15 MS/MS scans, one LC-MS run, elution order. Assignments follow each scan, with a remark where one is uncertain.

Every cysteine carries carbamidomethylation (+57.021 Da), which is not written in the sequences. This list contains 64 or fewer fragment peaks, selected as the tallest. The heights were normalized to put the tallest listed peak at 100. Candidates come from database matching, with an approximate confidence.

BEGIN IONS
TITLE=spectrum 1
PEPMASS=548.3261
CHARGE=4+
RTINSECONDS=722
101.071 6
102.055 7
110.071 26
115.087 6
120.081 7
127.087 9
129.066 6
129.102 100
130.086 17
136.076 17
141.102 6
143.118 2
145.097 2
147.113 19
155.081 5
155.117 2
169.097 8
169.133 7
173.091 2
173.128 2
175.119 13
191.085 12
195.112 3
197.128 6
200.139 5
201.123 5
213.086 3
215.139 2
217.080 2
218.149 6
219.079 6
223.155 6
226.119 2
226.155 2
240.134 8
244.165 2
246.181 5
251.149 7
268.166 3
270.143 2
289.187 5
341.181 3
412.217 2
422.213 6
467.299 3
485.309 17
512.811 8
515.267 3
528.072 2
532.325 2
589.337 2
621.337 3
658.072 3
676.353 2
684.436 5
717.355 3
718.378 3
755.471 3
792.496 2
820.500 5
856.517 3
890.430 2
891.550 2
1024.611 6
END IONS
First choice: M[Oxidation]ATVRPPVAVKPATAAKPVAAK (90%)
Measured neutral mass: 2189.275 Da
Fragment ions: 129.102 -> y1-H2O; 130.086 -> y1-NH3; 145.097 -> y3 2+; 147.113 -> y1; 155.081 -> b2-CH4SO; 191.085 -> a2; 200.139 -> y2-H2O; 201.123 -> y2-NH3; 218.149 -> y2; 219.079 -> b2; 268.166 -> internal PVA; 270.143 -> internal PAT; 289.187 -> y3; 341.181 -> internal PATA; 412.217 -> internal PATAA; 485.309 -> y5; 512.811 -> y11 2+; 532.325 -> precursor-CH4SO 4+; 658.072 -> y20 3+; 684.436 -> y7; 755.471 -> y8; 856.517 -> y9; 1024.611 -> y11

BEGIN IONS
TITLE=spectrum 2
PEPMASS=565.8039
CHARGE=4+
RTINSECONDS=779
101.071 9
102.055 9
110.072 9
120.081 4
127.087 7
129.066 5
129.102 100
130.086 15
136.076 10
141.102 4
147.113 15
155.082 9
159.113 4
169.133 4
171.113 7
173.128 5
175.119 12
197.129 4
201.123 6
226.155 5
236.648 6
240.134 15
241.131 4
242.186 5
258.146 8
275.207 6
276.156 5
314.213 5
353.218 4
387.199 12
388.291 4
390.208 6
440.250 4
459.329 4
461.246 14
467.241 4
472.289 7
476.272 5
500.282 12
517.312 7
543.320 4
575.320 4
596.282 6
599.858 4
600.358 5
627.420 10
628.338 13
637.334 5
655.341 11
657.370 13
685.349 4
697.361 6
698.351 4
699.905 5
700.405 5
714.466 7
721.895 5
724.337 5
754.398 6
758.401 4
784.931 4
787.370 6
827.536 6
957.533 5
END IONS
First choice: TRELQSM[Oxidation]ADQEKISPAALKK (99%)
Measured neutral mass: 2259.186 Da
Fragment ions: 101.071 -> immonium Q; 102.055 -> immonium E; 129.102 -> y1-H2O; 130.086 -> y1-NH3; 147.113 -> y1; 240.134 -> internal PAA; 241.131 -> b2-NH3; 275.207 -> y2; 314.213 -> y6 2+; 353.218 -> internal PAAL; 387.199 -> b3; 388.291 -> y3; 459.329 -> y4; 472.289 -> a4; 500.282 -> b4; 627.420 -> y6; 628.338 -> b5; 697.361 -> b6-H2O; 698.351 -> b6-NH3; 699.905 -> y13 2+; 700.405 -> y13 2+ M+1; 827.536 -> y8

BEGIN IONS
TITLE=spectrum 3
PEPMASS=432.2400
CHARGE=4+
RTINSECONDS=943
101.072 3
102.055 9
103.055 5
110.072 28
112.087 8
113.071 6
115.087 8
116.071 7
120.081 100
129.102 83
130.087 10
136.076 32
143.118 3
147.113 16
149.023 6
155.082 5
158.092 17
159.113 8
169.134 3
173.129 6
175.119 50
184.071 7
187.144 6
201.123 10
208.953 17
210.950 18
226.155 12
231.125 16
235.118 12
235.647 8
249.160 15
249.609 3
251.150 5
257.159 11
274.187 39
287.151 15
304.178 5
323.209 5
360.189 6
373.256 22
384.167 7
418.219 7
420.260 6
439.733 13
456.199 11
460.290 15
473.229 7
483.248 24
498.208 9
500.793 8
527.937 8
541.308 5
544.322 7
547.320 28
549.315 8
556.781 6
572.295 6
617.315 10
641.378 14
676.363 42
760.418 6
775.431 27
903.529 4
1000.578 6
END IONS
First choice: NNFRPPPKVESSVVR (99%)
Measured neutral mass: 1724.931 Da
Fragment ions: 102.055 -> immonium E; 112.087 -> immonium R-NH3; 120.081 -> immonium F; 158.092 -> y1-NH3; 175.119 -> y1; 226.155 -> internal PK; 257.159 -> y2-NH3; 274.187 -> y2; 304.178 -> internal FR; 323.209 -> internal PPK; 373.256 -> y3; 418.219 -> internal NFR; 420.260 -> internal PPPK; 460.290 -> y4; 500.793 -> y9 2+; 547.320 -> y5; 549.315 -> y10 2+; 676.363 -> y6; 775.431 -> y7; 903.529 -> y8; 1000.578 -> y9

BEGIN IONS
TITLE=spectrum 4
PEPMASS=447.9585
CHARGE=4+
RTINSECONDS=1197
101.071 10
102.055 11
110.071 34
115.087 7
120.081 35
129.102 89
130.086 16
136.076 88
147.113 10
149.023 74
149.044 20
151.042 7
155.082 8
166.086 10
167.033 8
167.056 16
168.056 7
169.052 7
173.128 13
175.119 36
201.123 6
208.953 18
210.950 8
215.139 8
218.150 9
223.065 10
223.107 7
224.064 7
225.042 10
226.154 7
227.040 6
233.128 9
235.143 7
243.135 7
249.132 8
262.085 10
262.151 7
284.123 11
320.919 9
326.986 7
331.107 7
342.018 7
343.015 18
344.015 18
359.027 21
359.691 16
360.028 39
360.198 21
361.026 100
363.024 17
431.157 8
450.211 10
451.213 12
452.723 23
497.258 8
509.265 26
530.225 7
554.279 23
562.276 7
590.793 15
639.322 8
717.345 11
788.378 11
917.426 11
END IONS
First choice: M[Oxidation]NSYPYLADRHYSR (99%)
Measured neutral mass: 1787.805 Da
Fragment ions: 110.071 -> immonium H; 136.076 -> immonium Y; 175.119 -> y1; 262.085 -> b2; 262.151 -> y2; 331.107 -> b3-H2O; 359.691 -> y5 2+; 452.723 -> y7 2+; 509.265 -> y8 2+; 562.276 -> y4; 590.793 -> y9 2+; 639.322 -> y10 2+

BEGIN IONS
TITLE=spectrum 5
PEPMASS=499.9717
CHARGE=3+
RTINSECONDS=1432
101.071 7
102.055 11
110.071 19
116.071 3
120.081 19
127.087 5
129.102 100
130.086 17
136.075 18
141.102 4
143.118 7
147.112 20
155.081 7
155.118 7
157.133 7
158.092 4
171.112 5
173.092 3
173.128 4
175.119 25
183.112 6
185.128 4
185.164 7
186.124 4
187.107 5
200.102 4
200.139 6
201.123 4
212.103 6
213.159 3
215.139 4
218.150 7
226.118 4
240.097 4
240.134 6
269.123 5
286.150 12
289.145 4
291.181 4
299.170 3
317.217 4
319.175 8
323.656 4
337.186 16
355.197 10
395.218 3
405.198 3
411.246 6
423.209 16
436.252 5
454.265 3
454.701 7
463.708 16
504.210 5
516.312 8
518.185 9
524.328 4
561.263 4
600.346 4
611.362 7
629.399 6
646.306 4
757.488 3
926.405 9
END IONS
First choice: KAVIEAEKIAQVAK (99%)
Measured neutral mass: 1496.893 Da
Fragment ions: 101.071 -> immonium Q; 102.055 -> immonium E; 129.102 -> y1-H2O; 130.086 -> y1-NH3; 141.102 -> b3-H2O 2+; 147.112 -> y1; 183.112 -> b2-NH3; 200.139 -> b2; 201.123 -> y2-NH3; 218.150 -> y2; 317.217 -> y3; 516.312 -> y5; 600.346 -> y11 2+; 629.399 -> y6; 757.488 -> y7

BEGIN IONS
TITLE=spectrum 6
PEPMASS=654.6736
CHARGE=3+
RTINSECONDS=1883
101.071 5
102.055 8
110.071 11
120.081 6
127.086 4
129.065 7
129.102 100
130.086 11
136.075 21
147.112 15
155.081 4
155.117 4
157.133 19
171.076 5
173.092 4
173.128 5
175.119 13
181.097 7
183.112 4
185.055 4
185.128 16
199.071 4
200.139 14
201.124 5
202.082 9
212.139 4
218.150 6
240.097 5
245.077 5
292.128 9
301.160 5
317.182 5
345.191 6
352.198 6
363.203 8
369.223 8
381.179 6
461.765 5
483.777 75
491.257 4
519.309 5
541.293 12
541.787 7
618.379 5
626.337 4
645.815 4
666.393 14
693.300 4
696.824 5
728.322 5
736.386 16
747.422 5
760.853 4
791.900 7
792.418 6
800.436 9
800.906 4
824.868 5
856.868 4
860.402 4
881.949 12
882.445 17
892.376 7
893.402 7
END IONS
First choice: AKYQYGGLN[Deamidated]SGRPVTPPR (90%)
Measured neutral mass: 1960.999 Da
Fragment ions: 101.071 -> immonium Q; 136.075 -> immonium Y; 175.119 -> y1; 183.112 -> b2-NH3; 200.139 -> b2; 301.160 -> internal SGR; 345.191 -> b3-H2O; 352.198 -> y3-NH3; 363.203 -> b3; 369.223 -> y3; 483.777 -> y9 2+; 491.257 -> b4; 541.293 -> y10 2+; 626.337 -> y12 2+; 666.393 -> y6; 736.386 -> y14 2+; 791.900 -> y15-NH3 2+; 881.949 -> y16 2+; 882.445 -> y16 2+ M+1

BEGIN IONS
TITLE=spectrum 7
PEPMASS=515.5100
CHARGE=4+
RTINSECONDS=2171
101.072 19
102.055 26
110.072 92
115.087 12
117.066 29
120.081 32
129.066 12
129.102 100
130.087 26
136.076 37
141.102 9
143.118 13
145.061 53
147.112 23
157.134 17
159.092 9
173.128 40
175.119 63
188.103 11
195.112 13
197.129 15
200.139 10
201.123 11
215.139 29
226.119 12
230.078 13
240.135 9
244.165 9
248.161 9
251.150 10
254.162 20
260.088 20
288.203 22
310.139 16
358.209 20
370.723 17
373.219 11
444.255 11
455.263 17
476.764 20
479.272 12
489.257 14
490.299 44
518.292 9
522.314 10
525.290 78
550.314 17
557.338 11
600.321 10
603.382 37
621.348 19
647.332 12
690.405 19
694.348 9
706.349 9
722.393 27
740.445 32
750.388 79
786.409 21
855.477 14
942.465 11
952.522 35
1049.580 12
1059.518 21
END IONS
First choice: SGDPRPQ[Deamidated]AAEPPDHLTITR (85%); or SGDPRPQAAEPPDHLTITR at M+1 (15%)
Measured neutral mass: 2058.011 Da
Fragment ions (first sequence): 102.055 -> immonium E; 110.072 -> immonium H; 117.066 -> a2; 145.061 -> b2; 175.119 -> y1; 260.088 -> b3; 310.139 -> internal PPD; 370.723 -> y6 2+; 476.764 -> y8 2+; 490.299 -> y4; 525.290 -> y9 2+; 603.382 -> y5; 740.445 -> y6; 952.522 -> y8; 1049.580 -> y9

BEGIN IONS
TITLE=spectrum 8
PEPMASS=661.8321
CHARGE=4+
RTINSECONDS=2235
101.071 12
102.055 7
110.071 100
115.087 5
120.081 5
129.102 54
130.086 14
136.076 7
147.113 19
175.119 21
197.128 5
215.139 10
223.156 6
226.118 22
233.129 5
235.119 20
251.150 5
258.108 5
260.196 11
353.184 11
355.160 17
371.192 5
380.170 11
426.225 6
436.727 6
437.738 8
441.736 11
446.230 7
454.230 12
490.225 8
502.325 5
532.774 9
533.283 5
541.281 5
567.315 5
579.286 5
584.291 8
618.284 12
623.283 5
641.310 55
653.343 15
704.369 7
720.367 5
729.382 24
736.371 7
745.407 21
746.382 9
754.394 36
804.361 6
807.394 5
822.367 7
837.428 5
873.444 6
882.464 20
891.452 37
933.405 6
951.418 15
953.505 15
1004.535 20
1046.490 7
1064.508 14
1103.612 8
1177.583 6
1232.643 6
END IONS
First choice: HPYKM[Oxidation]NLASEPQEVLHIGSAHNR (99%)
Measured neutral mass: 2643.299 Da
Fragment ions: 101.071 -> immonium Q; 102.055 -> immonium E; 110.071 -> immonium H; 136.076 -> immonium Y; 175.119 -> y1; 223.156 -> internal LH-CO; 226.118 -> internal PQ; 235.119 -> b2; 251.150 -> internal LH; 258.108 -> internal QE; 355.160 -> internal EPQ; 380.170 -> b3-H2O; 426.225 -> y3; 446.230 -> y8 2+; 454.230 -> internal PQEV; 567.315 -> internal PQEVL; 584.291 -> y5; 641.310 -> y6; 704.369 -> internal PQEVLH; 729.382 -> y13 2+; 754.394 -> y7; 873.444 -> y8-H2O; 891.452 -> y8; 1004.535 -> y9; 1103.612 -> y10; 1232.643 -> y11

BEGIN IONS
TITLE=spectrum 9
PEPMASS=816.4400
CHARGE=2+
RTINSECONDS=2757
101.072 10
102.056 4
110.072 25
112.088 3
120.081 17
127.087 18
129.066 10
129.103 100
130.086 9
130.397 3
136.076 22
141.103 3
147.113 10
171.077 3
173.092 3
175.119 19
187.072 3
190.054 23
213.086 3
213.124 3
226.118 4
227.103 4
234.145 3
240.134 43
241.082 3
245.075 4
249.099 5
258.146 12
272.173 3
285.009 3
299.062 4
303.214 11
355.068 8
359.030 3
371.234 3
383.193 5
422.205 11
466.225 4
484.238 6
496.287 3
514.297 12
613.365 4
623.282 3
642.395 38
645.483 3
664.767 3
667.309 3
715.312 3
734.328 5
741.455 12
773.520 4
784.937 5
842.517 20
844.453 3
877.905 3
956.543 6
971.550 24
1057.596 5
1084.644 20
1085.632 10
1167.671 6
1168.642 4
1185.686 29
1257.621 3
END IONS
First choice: [Acetyl]-M[Oxidation]EKTLETVPLERK (99%)
Measured neutral mass: 1630.865 Da
Fragment ions: 102.056 -> immonium E; 112.088 -> immonium R-NH3; 129.103 -> y1-H2O; 130.086 -> y1-NH3; 147.113 -> y1; 190.054 -> b1; 303.214 -> y2; 371.234 -> y6 2+; 383.193 -> b3-CH4SO; 484.238 -> b4-CH4SO; 496.287 -> internal PLER; 642.395 -> y5; 741.455 -> y6; 842.517 -> y7; 971.550 -> y8; 1084.644 -> y9; 1167.671 -> y10-H2O; 1168.642 -> y10-NH3; 1185.686 -> y10

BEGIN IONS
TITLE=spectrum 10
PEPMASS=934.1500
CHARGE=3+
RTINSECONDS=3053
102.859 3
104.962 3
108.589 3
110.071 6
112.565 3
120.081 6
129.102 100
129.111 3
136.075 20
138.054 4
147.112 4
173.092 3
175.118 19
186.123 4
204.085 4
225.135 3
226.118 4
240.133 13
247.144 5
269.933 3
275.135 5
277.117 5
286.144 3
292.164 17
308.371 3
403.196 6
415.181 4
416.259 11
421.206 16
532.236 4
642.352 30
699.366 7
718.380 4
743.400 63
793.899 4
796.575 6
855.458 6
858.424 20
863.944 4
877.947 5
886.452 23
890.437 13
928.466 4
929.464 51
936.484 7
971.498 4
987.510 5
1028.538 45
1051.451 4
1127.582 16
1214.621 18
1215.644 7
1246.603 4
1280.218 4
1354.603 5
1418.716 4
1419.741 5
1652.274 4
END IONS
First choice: YKEEFEKNKGKGFSVVADTPELQR at M+1 (90%)
Measured neutral mass: 2799.428 Da (M+1 peak)
Fragment ions: 120.081 -> immonium F; 129.111 -> immonium R; 136.075 -> immonium Y; 175.118 -> y1; 186.123 -> internal KG; 275.135 -> b2-NH3; 277.117 -> internal EF; 292.164 -> b2; 403.196 -> b3-H2O; 416.259 -> y3; 421.206 -> b3; 532.236 -> b4-H2O; 642.352 -> y5; 743.400 -> y6; 793.899 -> y15-NH3 2+; 858.424 -> y7; 877.947 -> b15-NH3 2+; 886.452 -> b15 2+; 929.464 -> y8; 971.498 -> b17 2+; 1028.538 -> y9; 1214.621 -> y11; 1418.716 -> y13

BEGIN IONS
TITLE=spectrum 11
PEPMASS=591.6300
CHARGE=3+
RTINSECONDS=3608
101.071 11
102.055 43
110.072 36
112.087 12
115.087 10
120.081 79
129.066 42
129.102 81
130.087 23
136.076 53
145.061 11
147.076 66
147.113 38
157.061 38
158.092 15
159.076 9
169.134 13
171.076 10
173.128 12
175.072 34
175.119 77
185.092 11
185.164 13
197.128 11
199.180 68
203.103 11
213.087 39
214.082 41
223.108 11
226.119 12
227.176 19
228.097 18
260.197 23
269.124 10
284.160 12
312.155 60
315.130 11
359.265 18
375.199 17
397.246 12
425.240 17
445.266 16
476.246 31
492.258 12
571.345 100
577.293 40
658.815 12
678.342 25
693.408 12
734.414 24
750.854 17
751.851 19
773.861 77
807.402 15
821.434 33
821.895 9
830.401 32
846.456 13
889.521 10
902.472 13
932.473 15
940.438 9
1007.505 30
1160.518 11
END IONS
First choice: ILTERGYN[Deamidated]FTTTAER (99%)
Measured neutral mass: 1771.868 Da
Fragment ions: 102.055 -> immonium E; 112.087 -> immonium R-NH3; 120.081 -> immonium F; 136.076 -> immonium Y; 158.092 -> y1-NH3; 175.119 -> y1; 199.180 -> a2; 227.176 -> b2; 375.199 -> y3; 476.246 -> y4; 577.293 -> y5; 658.815 -> y11 2+; 678.342 -> y6; 773.861 -> y13 2+; 807.402 -> y7-H2O; 821.895 -> y14-NH3 2+; 830.401 -> y14 2+; 940.438 -> y8; 1160.518 -> y10

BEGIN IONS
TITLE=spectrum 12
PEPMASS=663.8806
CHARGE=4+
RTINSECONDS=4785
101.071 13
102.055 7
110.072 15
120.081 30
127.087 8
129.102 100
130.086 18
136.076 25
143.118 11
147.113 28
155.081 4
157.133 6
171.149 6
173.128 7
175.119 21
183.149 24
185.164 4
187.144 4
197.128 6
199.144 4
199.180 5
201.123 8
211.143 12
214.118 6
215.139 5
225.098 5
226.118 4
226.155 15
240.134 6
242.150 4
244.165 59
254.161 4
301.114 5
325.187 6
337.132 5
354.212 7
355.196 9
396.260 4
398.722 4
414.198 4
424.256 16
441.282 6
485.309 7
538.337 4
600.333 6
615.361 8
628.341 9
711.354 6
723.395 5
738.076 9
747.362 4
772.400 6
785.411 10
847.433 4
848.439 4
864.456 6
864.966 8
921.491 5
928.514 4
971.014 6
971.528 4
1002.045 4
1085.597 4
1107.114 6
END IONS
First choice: KVVNPLFEKRPKNFGIGQDIQPK (90%)
Measured neutral mass: 2651.493 Da
Fragment ions: 101.071 -> immonium Q; 102.055 -> immonium E; 120.081 -> immonium F; 129.102 -> y1-H2O; 130.086 -> y1-NH3; 147.113 -> y1; 211.143 -> b2-NH3; 226.155 -> y2-H2O; 244.165 -> y2; 301.114 -> internal GQD; 325.187 -> internal NPL; 354.212 -> y3-H2O; 355.196 -> y3-NH3; 414.198 -> internal IGQD; 424.256 -> b4-NH3; 441.282 -> b4; 485.309 -> y4; 538.337 -> b5; 600.333 -> y5; 711.354 -> y6-NH3; 723.395 -> b19 3+; 738.076 -> y19 3+; 785.411 -> y7

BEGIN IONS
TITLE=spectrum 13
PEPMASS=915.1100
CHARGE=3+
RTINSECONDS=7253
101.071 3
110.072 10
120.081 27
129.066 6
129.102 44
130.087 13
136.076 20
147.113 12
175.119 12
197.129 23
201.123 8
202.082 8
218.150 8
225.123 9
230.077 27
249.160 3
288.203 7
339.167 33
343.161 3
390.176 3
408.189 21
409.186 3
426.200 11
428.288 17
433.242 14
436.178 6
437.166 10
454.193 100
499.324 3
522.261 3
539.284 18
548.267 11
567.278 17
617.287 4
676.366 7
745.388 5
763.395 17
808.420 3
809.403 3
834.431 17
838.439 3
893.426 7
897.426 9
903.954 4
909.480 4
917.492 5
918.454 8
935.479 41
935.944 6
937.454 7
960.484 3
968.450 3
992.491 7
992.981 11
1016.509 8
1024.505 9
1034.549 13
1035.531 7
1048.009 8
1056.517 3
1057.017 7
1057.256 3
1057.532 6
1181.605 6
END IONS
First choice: QINDIQLSRDM[Oxidation]TMFVTASKDNTAK (55%); or QINDIQLSRDMTM[Oxidation]FVTASKDNTAK (35%)
Measured neutral mass: 2742.308 Da
Fragment ions (first sequence): 101.071 -> a1; 120.081 -> immonium F; 129.102 -> y1-H2O; 130.087 -> y1-NH3; 147.113 -> y1; 201.123 -> y2-NH3; 202.082 -> internal ND-CO; 218.150 -> y2; 225.123 -> b2-NH3; 230.077 -> internal ND; 339.167 -> b3-NH3; 343.161 -> internal IND; 433.242 -> y4; 454.193 -> b4-NH3; 548.267 -> y5; 567.278 -> b5-NH3; 676.366 -> y6; 745.388 -> y7-H2O; 763.395 -> y7; 808.420 -> b7-NH3; 834.431 -> y8; 918.454 -> y9-NH3; 935.479 -> y9; 1034.549 -> y10; 1181.605 -> y11

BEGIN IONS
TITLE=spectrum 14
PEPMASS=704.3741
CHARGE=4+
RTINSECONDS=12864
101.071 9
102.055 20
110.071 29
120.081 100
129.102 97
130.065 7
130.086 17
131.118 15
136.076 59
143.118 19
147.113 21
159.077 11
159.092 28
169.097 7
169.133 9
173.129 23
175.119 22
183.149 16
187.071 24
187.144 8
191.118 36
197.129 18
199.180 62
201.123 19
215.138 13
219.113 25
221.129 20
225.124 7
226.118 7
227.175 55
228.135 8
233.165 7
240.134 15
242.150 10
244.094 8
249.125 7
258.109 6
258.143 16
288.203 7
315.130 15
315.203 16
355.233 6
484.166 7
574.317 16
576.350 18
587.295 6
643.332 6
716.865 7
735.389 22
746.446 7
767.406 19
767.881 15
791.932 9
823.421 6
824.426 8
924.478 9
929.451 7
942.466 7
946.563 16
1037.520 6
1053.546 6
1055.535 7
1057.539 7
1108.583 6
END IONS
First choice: LLLQGEADQSLLTFIDKAM[Oxidation]HGELQK (90%)
Measured neutral mass: 2813.467 Da
Fragment ions: 101.071 -> immonium Q; 102.055 -> immonium E; 110.071 -> immonium H; 120.081 -> immonium F; 129.102 -> y1-H2O; 130.086 -> y1-NH3; 147.113 -> y1; 199.180 -> a2; 227.175 -> b2; 258.109 -> internal GEA; 258.143 -> y2-NH3; 315.130 -> internal QGE; 355.233 -> internal LLQ; 574.317 -> y5; 643.332 -> y11 2+; 716.865 -> y12 2+; 823.421 -> b8-NH3; 929.451 -> y8; 1037.520 -> b10-H2O; 1055.535 -> b10; 1057.539 -> y9

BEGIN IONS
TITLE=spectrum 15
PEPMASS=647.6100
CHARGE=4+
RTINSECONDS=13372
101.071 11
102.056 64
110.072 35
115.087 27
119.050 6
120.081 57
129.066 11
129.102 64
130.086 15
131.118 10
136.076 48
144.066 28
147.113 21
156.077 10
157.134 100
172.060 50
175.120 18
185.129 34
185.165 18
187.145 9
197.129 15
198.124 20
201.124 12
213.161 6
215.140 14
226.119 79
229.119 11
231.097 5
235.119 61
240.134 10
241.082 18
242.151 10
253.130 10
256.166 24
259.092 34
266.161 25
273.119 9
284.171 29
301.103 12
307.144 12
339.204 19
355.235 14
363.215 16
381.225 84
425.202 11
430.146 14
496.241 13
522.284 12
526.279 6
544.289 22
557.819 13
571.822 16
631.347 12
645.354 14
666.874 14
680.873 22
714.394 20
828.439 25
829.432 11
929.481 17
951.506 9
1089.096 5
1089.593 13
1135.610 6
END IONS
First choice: AIPQLQGYLRSVFALTNGIYPHK at M+1 (85%); or other (15%)
Measured neutral mass: 2586.411 Da (M+1 peak)
Fragment ions: 101.071 -> immonium Q; 110.072 -> immonium H; 120.081 -> immonium F; 129.102 -> y1-H2O; 130.086 -> y1-NH3; 136.076 -> immonium Y; 147.113 -> y1; 157.134 -> a2; 185.129 -> b2; 266.161 -> y2-H2O; 273.119 -> internal TNG; 284.171 -> y2; 339.204 -> internal IPQ; 363.215 -> y3-H2O; 381.225 -> y3; 526.279 -> y4-H2O; 544.289 -> y4; 714.394 -> y6; 828.439 -> y7; 929.481 -> y8; 1089.096 -> y19 2+; 1089.593 -> y19 2+ M+1

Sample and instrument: The specimen is from Homo sapiens. Sample details: material: primary fibroblasts; treatment: untreated control; extract: nuclear protein fraction; method: LC-MS/MS Q Exactive, data-dependent, label-free. Digestion enzyme: trypsin. Dissociation method: HCD.